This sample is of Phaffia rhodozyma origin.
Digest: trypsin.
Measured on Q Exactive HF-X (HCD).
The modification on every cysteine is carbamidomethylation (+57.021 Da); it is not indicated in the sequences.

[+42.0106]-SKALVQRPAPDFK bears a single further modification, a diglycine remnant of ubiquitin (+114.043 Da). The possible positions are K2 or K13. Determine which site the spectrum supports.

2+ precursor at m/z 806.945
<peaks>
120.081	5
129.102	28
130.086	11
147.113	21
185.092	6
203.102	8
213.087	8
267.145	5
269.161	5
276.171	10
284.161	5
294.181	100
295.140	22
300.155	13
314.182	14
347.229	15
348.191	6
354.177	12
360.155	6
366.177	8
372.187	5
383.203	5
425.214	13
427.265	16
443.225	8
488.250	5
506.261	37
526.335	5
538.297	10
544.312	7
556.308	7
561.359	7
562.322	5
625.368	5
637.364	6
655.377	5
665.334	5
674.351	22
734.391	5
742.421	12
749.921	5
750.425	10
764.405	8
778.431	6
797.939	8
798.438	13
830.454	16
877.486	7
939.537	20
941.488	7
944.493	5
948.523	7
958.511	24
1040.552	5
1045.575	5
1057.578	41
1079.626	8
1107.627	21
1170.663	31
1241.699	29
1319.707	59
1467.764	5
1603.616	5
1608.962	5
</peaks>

Evidence: y2 at 294.181, y9 at 1057.578 and b11 at 1319.707. Fits K2. Does not fit K13. K2 carries the modification: [+42.0106]-SK[+114.0429]ALVQRPAPDFK.

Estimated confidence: secure
Peak annotations:
| m/z | ion |
|---|---|
| 120.081 | immonium F |
| 129.102 | y1-H2O |
| 130.086 | y1-NH3 |
| 147.113 | y1 |
| 185.092 | internal PD-CO |
| 213.087 | internal PD |
| 276.171 | y2-H2O |
| 294.181 | y2 |
| 314.182 | internal K[+114.0429]A |
| 354.177 | b2-H2O |
| 360.155 | internal PDF |
| 372.187 | b2 |
| 425.214 | b3-H2O |
| 427.265 | internal K[+114.0429]AL |
| 443.225 | b3 |
| 488.250 | y4-H2O |
| 506.261 | y4 |
| 526.335 | internal K[+114.0429]ALV |
| 538.297 | b4-H2O |
| 556.308 | b4 |
| 637.364 | b5-H2O |
| 655.377 | b5 |
| 674.351 | y6 |
| 742.421 | y12++ |
| 797.939 | parent-H2O++ |
| 798.438 | parent-NH3++ |
| 830.454 | y7 |
| 939.537 | b7 |
| 941.488 | y8-NH3 |
| 958.511 | y8 |
| 1040.552 | y9-NH3 |
| 1057.578 | y9 |
| 1079.626 | a9 |
| 1107.627 | b9 |
| 1170.663 | y10 |
| 1241.699 | y11 |
| 1319.707 | b11 |